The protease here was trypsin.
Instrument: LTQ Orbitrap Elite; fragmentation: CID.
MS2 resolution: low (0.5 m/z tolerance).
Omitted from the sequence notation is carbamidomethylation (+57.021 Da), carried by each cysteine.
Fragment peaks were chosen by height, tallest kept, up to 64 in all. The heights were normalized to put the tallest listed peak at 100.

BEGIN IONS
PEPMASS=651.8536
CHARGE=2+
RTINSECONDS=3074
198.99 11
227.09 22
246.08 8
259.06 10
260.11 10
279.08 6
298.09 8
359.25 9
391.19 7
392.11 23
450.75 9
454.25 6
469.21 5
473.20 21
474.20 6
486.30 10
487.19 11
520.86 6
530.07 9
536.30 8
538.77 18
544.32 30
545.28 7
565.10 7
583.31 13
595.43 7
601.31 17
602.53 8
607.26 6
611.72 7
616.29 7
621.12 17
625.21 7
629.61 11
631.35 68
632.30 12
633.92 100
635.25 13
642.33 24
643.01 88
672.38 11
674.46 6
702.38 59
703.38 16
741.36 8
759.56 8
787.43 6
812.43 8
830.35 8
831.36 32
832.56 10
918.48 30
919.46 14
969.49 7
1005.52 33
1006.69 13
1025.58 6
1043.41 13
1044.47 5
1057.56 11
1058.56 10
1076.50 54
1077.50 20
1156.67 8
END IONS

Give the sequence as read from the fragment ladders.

The precursor sits at m/z 651.8536 with charge 2+, so the neutral mass is 1301.693 Da.

In the y series, reading runs from the C-terminus and begins at water plus a proton (19.018):
y2 246.08: +227.06 = a gap consistent with A + R, or K/Q + V, or L/I + N
y3 359.25: +113.17 = L/I
y4 473.20: +113.95 = N
y5 544.32: +71.12 = A
y6 631.35: +87.03 = S
y7 702.38: +71.03 = A
y8 831.36: +128.98 = E
y9 918.48: +87.12 = S
y10 1005.52: +87.04 = S
y11 1076.50: +70.98 = A
Last y -> MH+ (whole peptide): 226.20 = a gap consistent with E + P, or L/I + L/I

b ions: N-terminus first, starting mass one proton (1.007):
b2 227.09: +226.08 = a gap consistent with E + P, or L/I + L/I
b3 298.09: +71.00 = A
b(n) 601.31: +303.22 = a gap consistent with F + R, or M(+15.99) + R
b(n) 672.38: +71.07 = A
b(n) 830.35: +157.97 = a gap consistent with A + S, or G + T
b(n) 1057.56: +227.21 = a gap consistent with A + R, or K/Q + V, or L/I + N
Beyond the last b ion, up to the whole peptide (MH+, less water): 227.13 = a gap consistent with A + R, or K/Q + V, or L/I + N

Combined: <226.08>ASSEASANL<227.06>. These steps give only the mass of each gap. Leu and Ile weigh the same, so both are written L.

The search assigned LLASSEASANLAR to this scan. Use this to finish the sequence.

226.08: LL, 226.168 by calculation
227.06: AR, 227.138 by calculation
The whole peptide comes to 1301.694 Da, against 1301.693 measured.

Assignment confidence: 99%
Interpreted peaks: {"p-H2O^2": 643.01, "y6": 631.35, "y7": 702.38, "y11": 1076.50, "y10": 1005.52, "y8": 831.36, "y5": 544.32, "y9": 918.48, "b2": 227.09, "y4": 473.20, "y11 iso1": 1077.50, "y11^2": 538.77, "b6": 601.31, "y7 iso1": 703.38, "y9 iso1": 919.46, "b6-H2O": 583.31, "y10 iso1": 1006.69, "y6 iso1": 632.30, "b11": 1057.56, "b7": 672.38, "y8 iso1": 832.56, "y3": 359.25, "b9": 830.35, "b9-H2O": 812.43, "y2": 246.08, "b8-H2O": 741.36, "b3": 298.09, "y5 iso1": 545.28, "y12^2": 595.43, "y4 iso1": 474.20, "b5-H2O": 454.25}